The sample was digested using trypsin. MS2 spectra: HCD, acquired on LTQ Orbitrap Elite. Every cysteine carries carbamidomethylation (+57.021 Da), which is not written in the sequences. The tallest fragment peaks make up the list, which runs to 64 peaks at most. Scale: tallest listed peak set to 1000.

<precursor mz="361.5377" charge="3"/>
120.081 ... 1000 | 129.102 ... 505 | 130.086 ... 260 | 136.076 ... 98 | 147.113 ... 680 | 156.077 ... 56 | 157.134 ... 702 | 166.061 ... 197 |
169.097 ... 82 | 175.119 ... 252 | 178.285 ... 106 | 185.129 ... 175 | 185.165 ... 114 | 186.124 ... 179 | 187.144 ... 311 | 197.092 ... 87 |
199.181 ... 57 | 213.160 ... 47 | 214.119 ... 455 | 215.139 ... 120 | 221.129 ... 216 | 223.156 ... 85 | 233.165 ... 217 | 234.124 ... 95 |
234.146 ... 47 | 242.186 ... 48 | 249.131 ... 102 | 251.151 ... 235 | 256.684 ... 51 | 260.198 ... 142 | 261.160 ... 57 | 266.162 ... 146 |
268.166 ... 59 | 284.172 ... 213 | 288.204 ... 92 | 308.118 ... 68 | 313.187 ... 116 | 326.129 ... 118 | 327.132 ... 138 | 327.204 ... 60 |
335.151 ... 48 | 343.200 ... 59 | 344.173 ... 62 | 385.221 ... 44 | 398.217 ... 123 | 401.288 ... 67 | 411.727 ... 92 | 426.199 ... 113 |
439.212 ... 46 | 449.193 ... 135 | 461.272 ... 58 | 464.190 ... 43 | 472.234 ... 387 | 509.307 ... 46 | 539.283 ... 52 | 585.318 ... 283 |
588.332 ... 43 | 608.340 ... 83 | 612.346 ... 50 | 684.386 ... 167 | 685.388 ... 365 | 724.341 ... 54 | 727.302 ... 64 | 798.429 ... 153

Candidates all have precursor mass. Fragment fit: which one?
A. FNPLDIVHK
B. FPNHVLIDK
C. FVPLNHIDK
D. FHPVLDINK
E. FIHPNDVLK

Answer: E (FIHPNDVLK). Series b and y, matched ions: 2 for A, 1 for B, 1 for C, 3 for D and 9 for E.

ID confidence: confident, 99%
Explained peaks: {"120.081": "F immonium", "129.102": "y1-18", "130.086": "y1-17", "147.113": "y1", "233.165": "a2", "242.186": "y2-18", "260.198": "y2", "261.160": "b2", "327.132": "internal-PND", "343.200": "y6(2+)", "398.217": "b3", "411.727": "y7(2+)", "426.199": "internal-PNDV", "464.190": "internal-HPND", "539.283": "internal-PNDVL", "588.332": "y5", "685.388": "y6", "724.341": "b6"}
Probably mixed in: AIVNVIGMHK [z=3] - b2 185.129, y2 284.172, y4 472.234, y5 585.318, y6 684.386, y7 798.429